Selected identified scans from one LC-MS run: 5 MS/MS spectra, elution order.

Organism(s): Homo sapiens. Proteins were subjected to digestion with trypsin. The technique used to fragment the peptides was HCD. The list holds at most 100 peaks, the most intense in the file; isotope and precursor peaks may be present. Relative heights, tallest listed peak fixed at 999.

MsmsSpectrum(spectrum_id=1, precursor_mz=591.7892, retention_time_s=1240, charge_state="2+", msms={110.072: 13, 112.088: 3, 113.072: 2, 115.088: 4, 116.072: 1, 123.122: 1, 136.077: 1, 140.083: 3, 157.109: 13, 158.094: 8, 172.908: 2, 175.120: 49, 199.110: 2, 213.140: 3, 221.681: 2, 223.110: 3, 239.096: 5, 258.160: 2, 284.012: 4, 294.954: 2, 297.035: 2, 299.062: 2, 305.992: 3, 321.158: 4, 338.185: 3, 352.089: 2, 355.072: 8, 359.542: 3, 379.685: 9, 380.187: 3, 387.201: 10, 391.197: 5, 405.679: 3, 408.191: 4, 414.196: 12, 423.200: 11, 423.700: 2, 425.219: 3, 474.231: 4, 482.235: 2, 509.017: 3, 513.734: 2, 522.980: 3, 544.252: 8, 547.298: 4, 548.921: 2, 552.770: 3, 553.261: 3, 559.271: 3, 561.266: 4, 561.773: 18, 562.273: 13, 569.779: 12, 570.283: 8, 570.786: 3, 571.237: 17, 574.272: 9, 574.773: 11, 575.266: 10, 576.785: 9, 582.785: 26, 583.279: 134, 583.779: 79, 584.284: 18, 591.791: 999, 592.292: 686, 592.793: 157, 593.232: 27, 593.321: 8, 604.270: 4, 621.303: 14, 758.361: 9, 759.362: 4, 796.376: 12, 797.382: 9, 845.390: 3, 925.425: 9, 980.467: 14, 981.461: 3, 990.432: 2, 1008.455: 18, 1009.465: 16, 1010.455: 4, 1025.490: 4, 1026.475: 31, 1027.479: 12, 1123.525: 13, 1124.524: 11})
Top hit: RTESFHSYR (very strong, 99%)
Calculated monoisotopic mass: 1181.5578 Da
Matched intensity: 90%
Protein match: BTB/POZ domain-containing protein KCTD3 (KCTD3, Q9Y597)
Precursor neutral mass: 1181.564 Da
Peak labels:
ion	m/z
precursor^2	591.791
precursor^2 isotope	592.292
precursor^2 2nd isotope	592.793
precursor-17^2	583.279
precursor-17^2 isotope	583.779
y1	175.120
y8	1026.475
precursor-18^2	582.785
precursor-17^2 2nd isotope	584.284
b8	1008.455
b8 isotope	1009.465
b5	621.303
a8	980.467
y1-18	157.109
immonium H	110.072
y8 isotope	1027.479
b7-18^2	414.196
y6	796.376
b7^2	423.200
b3	387.201
y7	925.425
b6	758.361
b6^2	379.685
y6 isotope	797.382
y1-17	158.094
b4	474.231
y3-17	408.191
b5-17	604.270
b6 isotope	759.362
y2-17	321.158
y3	425.219
a8 isotope	981.461
b7	845.390
b6^2 isotope	380.187
immonium R-17	112.088
y2	338.185
b8-18	990.432
y8^2	513.734
b7^2 isotope	423.700
b2	258.160
immonium Y	136.077

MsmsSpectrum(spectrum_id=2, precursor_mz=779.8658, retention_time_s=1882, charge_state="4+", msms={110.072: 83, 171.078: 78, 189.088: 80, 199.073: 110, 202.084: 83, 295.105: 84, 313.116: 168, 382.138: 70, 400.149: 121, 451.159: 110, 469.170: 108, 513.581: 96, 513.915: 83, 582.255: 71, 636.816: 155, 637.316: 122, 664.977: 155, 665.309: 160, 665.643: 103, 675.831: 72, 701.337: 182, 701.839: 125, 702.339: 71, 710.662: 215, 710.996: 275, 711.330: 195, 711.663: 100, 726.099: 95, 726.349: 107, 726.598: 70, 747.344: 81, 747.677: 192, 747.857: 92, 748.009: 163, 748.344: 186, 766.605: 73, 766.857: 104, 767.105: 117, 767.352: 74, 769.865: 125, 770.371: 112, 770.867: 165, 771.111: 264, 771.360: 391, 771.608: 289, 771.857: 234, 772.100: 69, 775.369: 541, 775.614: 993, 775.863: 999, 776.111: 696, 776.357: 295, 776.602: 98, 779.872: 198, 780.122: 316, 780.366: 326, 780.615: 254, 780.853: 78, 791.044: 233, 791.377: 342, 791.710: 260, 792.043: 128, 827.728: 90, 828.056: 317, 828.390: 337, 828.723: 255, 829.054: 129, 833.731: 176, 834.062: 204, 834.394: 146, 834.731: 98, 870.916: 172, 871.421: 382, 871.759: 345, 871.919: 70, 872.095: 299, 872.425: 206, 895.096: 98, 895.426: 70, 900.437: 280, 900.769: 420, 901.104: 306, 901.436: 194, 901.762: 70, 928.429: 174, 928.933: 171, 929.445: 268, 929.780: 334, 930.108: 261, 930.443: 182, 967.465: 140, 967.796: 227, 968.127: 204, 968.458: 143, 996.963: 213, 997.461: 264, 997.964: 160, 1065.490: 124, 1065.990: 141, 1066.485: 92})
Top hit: ESNSSLQLQHHDTTHEAATYGSMRPYR (very strong, 99%)
Calculated monoisotopic mass: 3115.4166 Da
Matched intensity: 76%
Protein match: BTB/POZ domain-containing protein KCTD3 (KCTD3, Q9Y597)
Precursor neutral mass: 3115.434 Da
Peak labels:
ion	m/z
precursor-17^4 isotope	775.863
precursor-17^4	775.614
precursor-17^4 2nd isotope	776.111
precursor-18^4	775.369
y23^3 isotope	900.769
y22^3	871.421
y22^3 isotope	871.759
y20^3 isotope	791.377
y24^3 isotope	929.780
precursor^4 2nd isotope	780.366
precursor^4 isotope	780.122
y23^3 2nd isotope	901.104
y22^3 2nd isotope	872.095
precursor-17^4 3rd isotope	776.357
y23^3	900.437
y18^3 isotope	710.996
y24^3	929.445
y17^2 isotope	997.461
y24^3 2nd isotope	930.108
y20^3 2nd isotope	791.710
precursor^4 3rd isotope	780.615
y20^3	791.044
y25^3 isotope	967.796
y18^3	710.662
y17^2	996.963
y22^3 3rd isotope	872.425
y21^3 isotope	834.062
y25^3 2nd isotope	968.127
precursor^4	779.872
y18^3 2nd isotope	711.330
y23^3 3rd isotope	901.436
y12^2	701.337
y24^3 3rd isotope	930.443
y21^3	833.731
y16^2	928.429
y15^2	870.916
y16^2 isotope	928.933
b3-18	313.116
y13^2 2nd isotope	770.867
y17^2 2nd isotope	997.964
y17^3 isotope	665.309
y17^3	664.977
y11^2	636.816
y21^3 2nd isotope	834.394
y25^3 3rd isotope	968.458
y18^2 isotope	1065.990
y25^3	967.465
y20^3 3rd isotope	792.043
y13^2	769.865
y12^2 isotope	701.839
y18^2	1065.490
y11^2 isotope	637.316
b4-18	400.149
y13^2 isotope	770.371
b2-18	199.073
y17^3 2nd isotope	665.643
y18^3 3rd isotope	711.663
y21^3 3rd isotope	834.731
y13^3	513.581
y18^2 2nd isotope	1066.485
immonium H	110.072
y13^3 isotope	513.915
int(SN)	202.084
a2	189.088
y12^2 2nd isotope	702.339

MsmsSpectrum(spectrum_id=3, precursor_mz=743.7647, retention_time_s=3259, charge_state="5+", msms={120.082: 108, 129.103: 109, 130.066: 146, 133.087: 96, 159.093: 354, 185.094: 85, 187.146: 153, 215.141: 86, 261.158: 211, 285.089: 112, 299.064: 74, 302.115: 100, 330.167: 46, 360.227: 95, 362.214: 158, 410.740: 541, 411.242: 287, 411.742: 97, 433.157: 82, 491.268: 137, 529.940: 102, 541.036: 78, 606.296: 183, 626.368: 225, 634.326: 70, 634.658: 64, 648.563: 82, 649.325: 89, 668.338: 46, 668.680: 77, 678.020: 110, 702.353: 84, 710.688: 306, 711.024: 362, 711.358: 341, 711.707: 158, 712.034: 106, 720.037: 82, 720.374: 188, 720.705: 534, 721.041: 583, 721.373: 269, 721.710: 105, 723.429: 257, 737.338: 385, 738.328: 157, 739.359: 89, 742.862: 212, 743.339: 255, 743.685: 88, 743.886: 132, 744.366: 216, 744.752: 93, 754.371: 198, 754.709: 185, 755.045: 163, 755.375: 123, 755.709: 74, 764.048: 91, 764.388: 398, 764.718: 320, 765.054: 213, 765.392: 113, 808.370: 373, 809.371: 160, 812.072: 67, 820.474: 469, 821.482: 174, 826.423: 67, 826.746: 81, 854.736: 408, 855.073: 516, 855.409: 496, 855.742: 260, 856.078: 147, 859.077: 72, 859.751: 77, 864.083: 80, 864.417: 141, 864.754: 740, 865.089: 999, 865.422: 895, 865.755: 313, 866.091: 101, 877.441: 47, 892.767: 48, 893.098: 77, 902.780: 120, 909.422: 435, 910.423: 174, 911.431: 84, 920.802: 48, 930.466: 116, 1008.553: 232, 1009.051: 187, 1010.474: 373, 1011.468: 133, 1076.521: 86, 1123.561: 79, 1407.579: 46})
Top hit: MGSRPRRYLFTGHTNGSIQMWDLTTAMDMVNK (strong, 90%)
Calculated monoisotopic mass: 3713.7687 Da
Matched intensity: 45%
Protein match: BTB/POZ domain-containing protein KCTD3 (KCTD3, Q9Y597)
Precursor neutral mass: 3713.787 Da
Peak labels:
ion	m/z
b22^3 isotope	865.089
b22^3 2nd isotope	865.422
b22^3	864.754
b19^3 isotope	721.041
b19^3	720.705
y8	909.422
b20^3	764.388
y6	737.338
y7	808.370
y9	1010.474
immonium W	159.093
b20^3 isotope	764.718
b22^3 3rd isotope	865.755
b19^3 2nd isotope	721.373
b20^3 2nd isotope	765.054
y2	261.158
y5	606.296
y8 isotope	910.423
y7 isotope	809.371
y4	491.268
b20^3 3rd isotope	765.392
b18^3	678.020
y1-18	129.103
immonium F	120.082
b19^3 3rd isotope	721.710
y3	360.227
y8 2nd isotope	911.431
int(MWD)	433.157
y10	1123.561
b21^3	826.423
int(DLT)	330.167
b6-17	668.338

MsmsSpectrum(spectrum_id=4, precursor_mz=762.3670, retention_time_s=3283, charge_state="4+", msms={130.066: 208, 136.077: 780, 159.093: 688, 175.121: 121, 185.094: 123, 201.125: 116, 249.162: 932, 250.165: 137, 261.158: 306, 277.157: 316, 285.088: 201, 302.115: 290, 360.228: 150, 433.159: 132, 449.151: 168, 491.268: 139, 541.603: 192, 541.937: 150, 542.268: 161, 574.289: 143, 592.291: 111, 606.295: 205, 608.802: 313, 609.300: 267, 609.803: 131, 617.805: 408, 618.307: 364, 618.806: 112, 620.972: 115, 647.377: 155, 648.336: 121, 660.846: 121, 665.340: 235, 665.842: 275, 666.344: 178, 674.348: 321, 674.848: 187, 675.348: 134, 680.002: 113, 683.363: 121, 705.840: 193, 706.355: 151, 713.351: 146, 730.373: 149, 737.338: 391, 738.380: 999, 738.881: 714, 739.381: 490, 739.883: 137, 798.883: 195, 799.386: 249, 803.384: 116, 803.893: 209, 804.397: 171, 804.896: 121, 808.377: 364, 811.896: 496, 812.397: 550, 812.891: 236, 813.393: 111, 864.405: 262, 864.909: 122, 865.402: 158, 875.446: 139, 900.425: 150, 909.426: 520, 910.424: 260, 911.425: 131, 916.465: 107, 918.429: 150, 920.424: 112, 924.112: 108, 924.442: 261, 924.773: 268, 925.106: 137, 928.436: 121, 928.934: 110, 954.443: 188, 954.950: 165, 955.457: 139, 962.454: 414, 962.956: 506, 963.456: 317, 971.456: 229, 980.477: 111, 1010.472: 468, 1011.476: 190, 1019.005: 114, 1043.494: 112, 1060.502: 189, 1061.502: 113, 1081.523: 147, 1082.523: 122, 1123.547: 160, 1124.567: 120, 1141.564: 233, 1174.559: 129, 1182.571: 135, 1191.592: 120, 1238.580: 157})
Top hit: RYLFTGHTNGSIQM(+15.99)WDLTTAMDMVNK (very strong, 99%)
Calculated monoisotopic mass: 3045.4147 Da
Matched intensity: 71%
Protein match: BTB/POZ domain-containing protein KCTD3 (KCTD3, Q9Y597)
Precursor neutral mass: 3045.439 Da
Peak labels:
ion	m/z
b13^2	738.380
int(YL-28)	249.162
immonium Y	136.077
b13^2 isotope	738.881
immonium W	159.093
b14^2 isotope	812.397
y8	909.426
b16^2 isotope	962.956
b14^2	811.896
b13^2 2nd isotope	739.381
y9	1010.472
b16^2	962.454
b11^2	617.805
y6	737.338
b11^2 isotope	618.307
y7	808.377
b12^2	674.348
b16^2 2nd isotope	963.456
int(YL)	277.157
b11-18^2	608.802
y2	261.158
int(WD)	302.115
b12-17^2	665.842
b11-18^2 isotope	609.300
y8 isotope	910.424
b14^2 2nd isotope	812.891
b12-18^2	665.340
b14-17^2 isotope	803.893
y5	606.295
b14^3	541.603
y9 isotope	1011.476
b18-18^2	1060.502
b12^2 isotope	674.848
b12-17^2 isotope	666.344
b14-17^2 2nd isotope	804.397
int(M(+15.99)WD)	449.151
b14^3 2nd isotope	542.268
y10	1123.547
y11	1238.580
b14^3 isotope	541.937
y3	360.228
b18^3	713.351
b10^2	574.289
b7	875.446
y4	491.268
int(YL-28) isotope	250.165
b13^2 3rd isotope	739.883
b12^2 2nd isotope	675.348
b11-18^2 2nd isotope	609.803
y8 2nd isotope	911.425
b14-17^2 3rd isotope	804.896
int(SI)	201.125
b14-17^2	803.384
b17^2	1019.005
b11^2 2nd isotope	618.806
b14^2 3rd isotope	813.393

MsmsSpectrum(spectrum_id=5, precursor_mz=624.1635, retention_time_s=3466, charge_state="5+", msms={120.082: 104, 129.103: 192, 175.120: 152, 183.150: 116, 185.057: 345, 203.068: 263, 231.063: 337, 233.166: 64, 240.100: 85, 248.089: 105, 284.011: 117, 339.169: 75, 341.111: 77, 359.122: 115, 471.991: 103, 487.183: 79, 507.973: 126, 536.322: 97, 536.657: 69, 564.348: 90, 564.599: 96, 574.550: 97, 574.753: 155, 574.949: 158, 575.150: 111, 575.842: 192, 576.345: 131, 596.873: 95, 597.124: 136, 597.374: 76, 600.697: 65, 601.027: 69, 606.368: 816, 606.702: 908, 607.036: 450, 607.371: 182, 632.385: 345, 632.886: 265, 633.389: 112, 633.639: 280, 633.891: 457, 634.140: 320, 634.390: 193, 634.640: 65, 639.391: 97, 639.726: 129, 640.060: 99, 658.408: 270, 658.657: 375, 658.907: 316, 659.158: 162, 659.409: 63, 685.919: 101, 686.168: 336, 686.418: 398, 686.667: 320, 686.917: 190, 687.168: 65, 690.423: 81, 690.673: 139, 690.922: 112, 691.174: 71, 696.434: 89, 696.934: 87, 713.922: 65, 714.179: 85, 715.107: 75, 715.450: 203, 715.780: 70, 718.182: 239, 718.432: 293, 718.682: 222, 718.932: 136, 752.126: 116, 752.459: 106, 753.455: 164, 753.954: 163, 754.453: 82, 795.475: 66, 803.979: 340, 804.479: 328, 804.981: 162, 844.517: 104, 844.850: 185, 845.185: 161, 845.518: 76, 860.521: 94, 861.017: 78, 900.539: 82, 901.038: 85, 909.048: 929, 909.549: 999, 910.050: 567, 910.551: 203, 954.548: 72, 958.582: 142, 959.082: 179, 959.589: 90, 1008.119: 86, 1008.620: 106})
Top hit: DDQQVFIQKVVPITNKLFVRLSSTGKR (very strong, 99%)
Calculated monoisotopic mass: 3115.7506 Da
Matched intensity: 56%
Protein match: BTB/POZ domain-containing protein KCTD3 (KCTD3, Q9Y597)
Precursor neutral mass: 3115.781 Da
Peak labels:
ion	m/z
y16^2 isotope	909.549
y16^2	909.048
y16^3 isotope	606.702
y16^3	606.368
y16^2 2nd isotope	910.050
y16^3 2nd isotope	607.036
y11^2	632.385
y14^2	803.979
b2	231.063
y14^2 isotope	804.479
y11^2 isotope	632.886
a2	203.068
y16^2 3rd isotope	910.551
y10^2	575.842
y22^3 isotope	844.850
y16^3 3rd isotope	607.371
y17^2 isotope	959.082
y13^2	753.455
y13^2 isotope	753.954
y14^2 2nd isotope	804.981
y22^3 2nd isotope	845.185
y1	175.120
y17^2	958.582
y10^2 isotope	576.345
y17^3 isotope	639.726
b3	359.122
y11^2 2nd isotope	633.389
y18^2 isotope	1008.620
immonium F	120.082
y22^3	844.517
y17^3 2nd isotope	640.060
y17^3	639.391
y14^3	536.322
y15^2	860.521
y17^2 2nd isotope	959.589
y12^2	696.434
y12^2 isotope	696.934
y18^2	1008.119
y16-17^2 isotope	901.038
y16-17^2	900.539
y13^2 2nd isotope	754.453
b4	487.183
y15^2 isotope	861.017
b3-18	341.111
y22^3 3rd isotope	845.518
y19^3	715.107
y14^3 isotope	536.657